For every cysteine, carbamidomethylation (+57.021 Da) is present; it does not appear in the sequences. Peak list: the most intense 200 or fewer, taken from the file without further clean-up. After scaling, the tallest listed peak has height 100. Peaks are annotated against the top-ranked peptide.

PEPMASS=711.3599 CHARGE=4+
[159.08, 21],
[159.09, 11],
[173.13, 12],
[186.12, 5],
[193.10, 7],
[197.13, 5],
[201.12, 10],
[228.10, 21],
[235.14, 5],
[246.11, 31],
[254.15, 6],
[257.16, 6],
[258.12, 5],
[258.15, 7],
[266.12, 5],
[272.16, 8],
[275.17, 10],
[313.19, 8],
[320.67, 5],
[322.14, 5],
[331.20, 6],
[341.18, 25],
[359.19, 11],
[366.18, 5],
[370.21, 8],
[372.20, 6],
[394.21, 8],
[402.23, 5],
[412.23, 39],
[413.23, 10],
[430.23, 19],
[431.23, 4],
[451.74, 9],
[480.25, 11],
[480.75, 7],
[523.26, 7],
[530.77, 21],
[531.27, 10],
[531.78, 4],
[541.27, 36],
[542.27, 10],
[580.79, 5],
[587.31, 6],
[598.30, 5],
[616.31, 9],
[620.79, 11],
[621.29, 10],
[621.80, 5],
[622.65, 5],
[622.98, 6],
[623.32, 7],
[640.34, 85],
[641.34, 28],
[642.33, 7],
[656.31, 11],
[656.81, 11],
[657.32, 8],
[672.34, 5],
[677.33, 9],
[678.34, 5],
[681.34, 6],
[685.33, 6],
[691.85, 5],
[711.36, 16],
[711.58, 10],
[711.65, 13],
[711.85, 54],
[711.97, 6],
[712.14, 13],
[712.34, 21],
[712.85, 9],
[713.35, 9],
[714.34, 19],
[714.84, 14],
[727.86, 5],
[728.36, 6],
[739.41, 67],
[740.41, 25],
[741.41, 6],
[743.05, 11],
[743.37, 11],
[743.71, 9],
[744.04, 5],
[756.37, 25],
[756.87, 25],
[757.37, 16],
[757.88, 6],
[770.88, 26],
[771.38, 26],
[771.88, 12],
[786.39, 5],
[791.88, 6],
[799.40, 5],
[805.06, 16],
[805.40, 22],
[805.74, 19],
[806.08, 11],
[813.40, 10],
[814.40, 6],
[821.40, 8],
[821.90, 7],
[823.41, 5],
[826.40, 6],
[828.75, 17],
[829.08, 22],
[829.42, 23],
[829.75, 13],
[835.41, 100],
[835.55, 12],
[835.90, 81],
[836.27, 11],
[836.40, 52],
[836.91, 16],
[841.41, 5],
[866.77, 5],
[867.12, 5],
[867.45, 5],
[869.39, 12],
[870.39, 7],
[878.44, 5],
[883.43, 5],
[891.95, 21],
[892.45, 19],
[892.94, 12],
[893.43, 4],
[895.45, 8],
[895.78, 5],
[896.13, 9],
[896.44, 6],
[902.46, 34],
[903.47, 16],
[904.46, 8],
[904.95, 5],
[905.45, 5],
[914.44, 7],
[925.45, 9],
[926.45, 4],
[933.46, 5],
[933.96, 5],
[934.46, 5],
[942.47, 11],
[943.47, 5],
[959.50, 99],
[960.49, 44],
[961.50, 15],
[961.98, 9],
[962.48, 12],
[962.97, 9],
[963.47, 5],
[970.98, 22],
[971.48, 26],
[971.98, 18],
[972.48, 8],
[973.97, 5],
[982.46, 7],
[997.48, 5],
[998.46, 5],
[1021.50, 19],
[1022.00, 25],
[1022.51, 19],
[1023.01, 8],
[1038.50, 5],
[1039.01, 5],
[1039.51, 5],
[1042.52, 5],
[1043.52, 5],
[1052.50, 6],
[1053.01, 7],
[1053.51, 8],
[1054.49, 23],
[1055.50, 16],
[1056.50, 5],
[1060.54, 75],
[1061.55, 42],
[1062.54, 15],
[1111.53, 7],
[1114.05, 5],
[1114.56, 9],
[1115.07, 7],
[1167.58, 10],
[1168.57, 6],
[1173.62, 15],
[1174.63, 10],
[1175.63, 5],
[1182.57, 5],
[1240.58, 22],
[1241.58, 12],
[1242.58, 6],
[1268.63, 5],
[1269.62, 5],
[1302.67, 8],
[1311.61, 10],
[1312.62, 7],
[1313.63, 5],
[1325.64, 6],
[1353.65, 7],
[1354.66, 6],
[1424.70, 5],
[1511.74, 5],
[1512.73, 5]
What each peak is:
* 159.08 = b2
* 159.09 = imm W
* 173.13 = internal-SL-CO
* 186.12 = internal-GK
* 201.12 = internal-SL
* 228.10 = b3-H2O
* 246.11 = b3
* 254.15 = internal-ASL-H2O
* 257.16 = y2-H2O
* 258.15 = y2-NH3
* 266.12 = internal-HQ
* 272.16 = internal-ASL
* 275.17 = y2
* 320.67 = y5 2+
* 322.14 = internal-TGY
* 331.20 = a4
* 341.18 = b4-H2O
* 359.19 = b4
* 366.18 = internal-VEH
* 370.21 = y6 2+
* 372.20 = internal-WGK
* 402.23 = a5
* 412.23 = y3
* 413.23 = y3 13C
* 430.23 = b5
* 431.23 = b5 13C
* 451.74 = y7 2+
* 480.25 = y8 2+
* 480.75 = y8 2+ 13C
* 523.26 = y4-H2O
* 530.77 = y9 2+
* 531.27 = y9 2+ 13C
* 531.78 = y9 2+ 13C2
* 541.27 = y4
* 542.27 = y4 13C
* 587.31 = y10 2+
* 598.30 = b6-H2O
* 616.31 = b6
* 623.32 = y5-NH3
* 640.34 = y5
* 641.34 = y5 13C
* 681.34 = y18 3+
* 711.36 = prec 4+
* 714.34 = b14 2+
* 714.84 = b14 2+ 13C
* 739.41 = y6
* 740.41 = y6 13C
* 741.41 = y6 13C2
* 743.05 = y20 3+
* 743.37 = y20 3+ 13C
* 743.71 = y20 3+ 13C2
* 744.04 = y20 3+ 13C3
* 770.88 = b15 2+
* 771.38 = b15 2+ 13C
* 771.88 = b15 2+ 13C2
* 805.06 = y21 3+
* 805.40 = y21 3+ 13C
* 805.74 = y21 3+ 13C2
* 806.08 = y21 3+ 13C3
* 826.40 = b16-H2O 2+
* 828.75 = y22 3+
* 829.08 = y22 3+ 13C
* 829.42 = y22 3+ 13C2
* 829.75 = y22 3+ 13C3
* 835.41 = b16 2+
* 883.43 = b17-NH3 2+
* 891.95 = b17 2+
* 892.45 = b17 2+ 13C
* 895.45 = y24 3+
* 895.78 = y24 3+ 13C
* 902.46 = y7
* 903.47 = y7 13C
* 933.46 = b18-H2O 2+
* 933.96 = b18-H2O 2+ 13C
* 934.46 = b18-H2O 2+ 13C2
* 942.47 = b18 2+
* 959.50 = y8
* 960.49 = y8 13C
* 961.50 = y8 13C2
* 961.98 = b19-H2O 2+
* 962.48 = b19-H2O 2+ 13C
* 970.98 = b19 2+
* 971.48 = b19 2+ 13C
* 971.98 = b19 2+ 13C2
* 972.48 = b19 2+ 13C3
* 1021.50 = y18 2+
* 1022.00 = y18 2+ 13C
* 1022.51 = y18 2+ 13C2
* 1023.01 = y18 2+ 13C3
* 1042.52 = y9-H2O
* 1043.52 = y9-NH3
* 1052.50 = b20 2+
* 1053.01 = b20 2+ 13C
* 1053.51 = b20 2+ 13C2
* 1060.54 = y9
* 1061.55 = y9 13C
* 1062.54 = y9 13C2
* 1114.05 = y20 2+
* 1114.56 = y20 2+ 13C
* 1115.07 = y20 2+ 13C2
* 1173.62 = y10
* 1174.63 = y10 13C
* 1175.63 = y10 13C2
* 1302.67 = y11
Top candidate: SASLAWGKPHYDGGLEITGYVVEHQK
Confidence in the match: 99%
Modifications: none
Chemical formula: C129H192N34O39
Monoisotopic mass: 2841.4086 Da
Protein's organism: Mus musculus
Measured neutral mass: 2841.410 Da
Order not shown by the fragments: S1-A2, G7-K8, P9-G14, Q25-K26

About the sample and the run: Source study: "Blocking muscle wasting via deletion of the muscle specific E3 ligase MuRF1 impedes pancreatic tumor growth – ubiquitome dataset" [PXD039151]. This one is from Mus musculus. Tibialis anterior muscles pooled per group (3-6 mice), proteins extracted and trypsin digested, diGly (K-ε-GG) peptides enriched with the PTMScan Ubiquitin Remnant Motif kit, LC-MS/MS on Orbitrap Fusion Lumos. Sample details: material: tibialis anterior muscle (pooled); extract: diGly (K-ε-GG) ubiquitin remnant peptide enrichment. Proteins were subjected to digestion with trypsin. Acquired on Orbitrap Fusion Lumos with HCD.